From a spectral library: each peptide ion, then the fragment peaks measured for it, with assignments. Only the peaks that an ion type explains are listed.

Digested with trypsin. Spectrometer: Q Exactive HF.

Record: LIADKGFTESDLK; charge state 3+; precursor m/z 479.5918
120.081 47 imm(F)
129.102 100 y1-H2O
130.087 29 y1-NH3
147.113 37 y1
157.133 7 internal IA-CO
159.077 4 internal AD-CO
185.128 5 internal IA
187.071 4 internal AD
199.180 47 a2
227.174 6 b2
229.116 5 internal DL
242.184 5 y2-H2O
244.130 10 internal DK
260.197 34 y2
315.165 7 internal ADK
462.259 10 y4
692.347 9 y6
839.407 7 y7
896.435 28 y8
Certainty: almost certain

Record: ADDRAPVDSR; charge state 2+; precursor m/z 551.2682
158.092 9 y1-NH3
175.119 21 y1
187.071 3 b2
244.139 4 y2-H2O
245.124 6 y2-NH3
262.151 100 y2
312.156 5 internal PVD
441.170 6 b4-NH3
573.299 11 y5
644.336 10 y6
840.387 19 b8
Certainty: almost certain